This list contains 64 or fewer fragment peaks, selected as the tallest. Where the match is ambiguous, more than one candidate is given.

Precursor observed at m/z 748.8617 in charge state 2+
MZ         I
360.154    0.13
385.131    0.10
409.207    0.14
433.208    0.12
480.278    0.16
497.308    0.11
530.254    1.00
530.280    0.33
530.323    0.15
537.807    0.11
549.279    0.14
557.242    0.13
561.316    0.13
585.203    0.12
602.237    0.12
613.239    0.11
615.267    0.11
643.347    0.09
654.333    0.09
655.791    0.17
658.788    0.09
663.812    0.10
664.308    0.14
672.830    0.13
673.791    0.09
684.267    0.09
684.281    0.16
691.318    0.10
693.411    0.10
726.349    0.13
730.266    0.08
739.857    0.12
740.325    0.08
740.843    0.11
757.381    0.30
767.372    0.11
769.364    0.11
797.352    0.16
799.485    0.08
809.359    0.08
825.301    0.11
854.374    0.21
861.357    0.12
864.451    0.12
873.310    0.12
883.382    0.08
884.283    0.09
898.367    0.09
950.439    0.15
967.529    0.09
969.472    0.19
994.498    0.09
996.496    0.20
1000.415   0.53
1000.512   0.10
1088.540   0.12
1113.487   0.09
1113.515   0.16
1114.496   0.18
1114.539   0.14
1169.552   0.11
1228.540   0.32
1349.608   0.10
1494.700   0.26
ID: GLVNLY[+79.9663]NLPGDNK 99%
Modified residues: phosphorylation on Y6 | Calculated mass: 1495.7072 Da | Bond coverage: 7 of 12
Annotation: 433.208: y4, 480.278: b5-NH3, 497.308: b5, 530.254: y5, 557.242: y9^2+, 585.203: int NLY[+79.9663]N, 643.347: y6, 663.812: y11^2+, 664.308: y11^2+ 13C, 739.857: precursor-H2O^2+, 740.325: b6, 757.381: y7, 854.374: b7, 950.439: b8-NH3, 1000.415: y8, 1113.487: y9

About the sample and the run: Sample origin: Homo sapiens. Recorded for this sample: strain: HEK293T; material: cell lysate; extract: TiO2 phosphopeptide enrichment. Peptides were produced with trypsin as the protease.